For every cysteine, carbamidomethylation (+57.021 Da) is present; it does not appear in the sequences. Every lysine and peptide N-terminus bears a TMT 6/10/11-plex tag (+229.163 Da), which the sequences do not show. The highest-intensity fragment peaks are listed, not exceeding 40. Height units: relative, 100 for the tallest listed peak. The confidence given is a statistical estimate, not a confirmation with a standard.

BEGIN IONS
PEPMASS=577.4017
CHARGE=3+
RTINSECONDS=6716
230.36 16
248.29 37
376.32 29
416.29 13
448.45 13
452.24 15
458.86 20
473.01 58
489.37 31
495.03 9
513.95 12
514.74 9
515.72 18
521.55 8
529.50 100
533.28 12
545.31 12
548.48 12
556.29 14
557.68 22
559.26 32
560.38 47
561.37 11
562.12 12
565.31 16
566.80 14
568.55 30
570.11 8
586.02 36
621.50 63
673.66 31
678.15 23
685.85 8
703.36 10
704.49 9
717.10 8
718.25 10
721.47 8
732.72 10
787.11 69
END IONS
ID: KPFLLLAIK (confidence 99%)
Modifications: only the fixed ones
Formula: C77[13C]12H151N14[15N]3O16
Intensity explained: 52%
Protein match: N-acetyllactosaminide beta-1,3-N-acetylglucosaminyltransferase 2 (B3GNT2, Q9NY97)
Residues: 141-149
Measured neutral mass: 1729.183 Da
Residues whose order the peaks leave open: K1-F3
Ions assigned:
376.32	y1 +K
489.37	y2 +I
560.38	y3 +A
673.66	y4 +L
416.29	b3++ +KPF
473.01	b4++ +L
529.50	b5++ +L
586.02	b6++ +L
621.50	b7++ +A
678.15	b8++ +I
559.26	a1
561.37	y3 isotope

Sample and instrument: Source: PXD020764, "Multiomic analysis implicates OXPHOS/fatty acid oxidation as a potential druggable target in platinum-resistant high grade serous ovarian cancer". The sample comes from Homo sapiens. The sample: material: cells; health: high grade serous ovarian cancer; extract: acetyl-lysine peptide enrichment (acetylome); multiplexed conditions: cell line pairs (platinum-sensitive and resistant), carboplatin 8 h, 24 h or vehicle, plus bridge channel. The proteins had been digested by trypsin. Instrument: Orbitrap Fusion; fragmentation: CID. Expect fragment mass errors of up to 0.5 m/z.